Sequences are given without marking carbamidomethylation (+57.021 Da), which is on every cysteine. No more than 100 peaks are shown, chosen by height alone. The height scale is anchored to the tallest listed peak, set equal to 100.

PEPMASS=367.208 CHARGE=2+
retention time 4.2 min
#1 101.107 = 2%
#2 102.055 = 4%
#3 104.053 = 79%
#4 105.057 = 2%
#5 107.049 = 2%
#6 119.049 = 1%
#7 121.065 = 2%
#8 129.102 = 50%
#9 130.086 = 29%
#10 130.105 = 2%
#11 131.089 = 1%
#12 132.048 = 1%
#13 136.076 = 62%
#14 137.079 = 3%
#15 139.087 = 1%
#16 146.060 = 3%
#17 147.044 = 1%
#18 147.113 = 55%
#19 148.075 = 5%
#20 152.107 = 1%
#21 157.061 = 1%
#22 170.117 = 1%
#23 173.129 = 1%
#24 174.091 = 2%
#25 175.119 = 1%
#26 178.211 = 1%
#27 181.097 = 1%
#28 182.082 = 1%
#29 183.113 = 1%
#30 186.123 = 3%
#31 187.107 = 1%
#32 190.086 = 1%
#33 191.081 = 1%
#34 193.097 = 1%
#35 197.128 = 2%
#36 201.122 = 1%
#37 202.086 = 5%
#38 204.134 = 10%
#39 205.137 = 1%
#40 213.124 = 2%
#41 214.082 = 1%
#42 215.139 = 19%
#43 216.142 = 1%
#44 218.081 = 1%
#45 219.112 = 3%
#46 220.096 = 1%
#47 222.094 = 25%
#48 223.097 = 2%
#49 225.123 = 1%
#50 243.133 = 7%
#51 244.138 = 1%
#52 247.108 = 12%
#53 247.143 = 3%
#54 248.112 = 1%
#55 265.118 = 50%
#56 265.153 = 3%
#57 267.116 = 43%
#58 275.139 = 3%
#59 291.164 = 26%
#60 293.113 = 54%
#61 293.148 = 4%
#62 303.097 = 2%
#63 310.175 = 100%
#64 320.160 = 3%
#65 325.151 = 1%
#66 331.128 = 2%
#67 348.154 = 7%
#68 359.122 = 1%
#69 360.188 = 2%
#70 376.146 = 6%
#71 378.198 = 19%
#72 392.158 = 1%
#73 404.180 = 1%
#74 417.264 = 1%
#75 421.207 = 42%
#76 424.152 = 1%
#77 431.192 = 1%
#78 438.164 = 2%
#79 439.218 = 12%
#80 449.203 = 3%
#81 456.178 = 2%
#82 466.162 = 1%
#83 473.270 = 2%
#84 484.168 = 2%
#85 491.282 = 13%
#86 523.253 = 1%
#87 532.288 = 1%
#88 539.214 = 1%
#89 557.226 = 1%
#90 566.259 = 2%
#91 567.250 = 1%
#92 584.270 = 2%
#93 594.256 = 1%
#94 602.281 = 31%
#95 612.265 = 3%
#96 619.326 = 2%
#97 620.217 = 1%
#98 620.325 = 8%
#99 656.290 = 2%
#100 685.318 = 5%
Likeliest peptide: LEISSGK, favoured, 75%; alternatively LELSSGK, outside chance, 10%; alternatively IEISSGK, outside chance, 10%
I/L variants: identical fragment masses.
Observed mass: 732.401 Da
Assignments (top candidate): 147.113 (y1); 204.134 (y2); 291.164 (y3); 378.198 (y4); 491.282 (y5); 620.325 (y6); 243.133 (b2); 129.102 (y1-H2O); 130.086 (y1-NH3); 186.123 (y2-H2O); 187.107 (y2-NH3); 360.188 (y4-H2O); 473.270 (y5-H2O); 225.123 (b2-H2O); 215.139 (a2); 101.107 (imm K); 102.055 (imm E); 130.105 (y1-H2O isotope); 131.089 (y1-NH3 isotope); 205.137 (y2 isotope); 216.142 (a2 isotope); 244.138 (b2 isotope)

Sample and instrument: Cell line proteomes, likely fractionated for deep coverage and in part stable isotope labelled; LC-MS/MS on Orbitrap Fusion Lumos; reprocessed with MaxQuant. Protein cleavage by trypsin. Spectrometer: Orbitrap Fusion Lumos.